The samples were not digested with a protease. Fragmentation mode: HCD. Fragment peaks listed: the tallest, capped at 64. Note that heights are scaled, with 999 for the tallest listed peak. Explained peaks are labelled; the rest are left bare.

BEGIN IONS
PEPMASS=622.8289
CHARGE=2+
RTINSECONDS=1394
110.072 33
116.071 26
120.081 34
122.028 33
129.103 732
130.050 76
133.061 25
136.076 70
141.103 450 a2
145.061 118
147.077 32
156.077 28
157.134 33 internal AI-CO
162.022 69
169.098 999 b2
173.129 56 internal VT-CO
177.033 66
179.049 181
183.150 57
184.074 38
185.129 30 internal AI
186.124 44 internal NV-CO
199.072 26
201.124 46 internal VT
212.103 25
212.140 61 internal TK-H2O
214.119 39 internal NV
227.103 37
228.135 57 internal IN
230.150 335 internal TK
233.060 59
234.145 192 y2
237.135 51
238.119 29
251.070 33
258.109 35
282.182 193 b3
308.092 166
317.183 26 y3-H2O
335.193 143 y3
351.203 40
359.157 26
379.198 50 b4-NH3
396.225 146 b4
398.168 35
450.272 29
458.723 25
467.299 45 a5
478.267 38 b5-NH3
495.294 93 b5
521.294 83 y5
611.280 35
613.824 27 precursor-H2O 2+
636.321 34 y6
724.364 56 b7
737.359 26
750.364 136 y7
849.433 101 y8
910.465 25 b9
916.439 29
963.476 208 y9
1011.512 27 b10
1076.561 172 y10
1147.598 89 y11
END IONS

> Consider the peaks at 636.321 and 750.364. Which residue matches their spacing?
A difference of 114.043 is observed; it matches asparagine (N), residue mass 114.043.

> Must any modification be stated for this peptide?
No reportable modification.

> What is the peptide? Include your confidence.
PAINVNDSVTKS
Probability: 0.99

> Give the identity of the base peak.
Assignment for m/z 169.098: b2, i.e. the first 2 residues (PA), charge 1+.

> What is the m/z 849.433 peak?
The ion at m/z 849.433 is y8, corresponding to the last 8 residues (VNDSVTKS), charge 1+.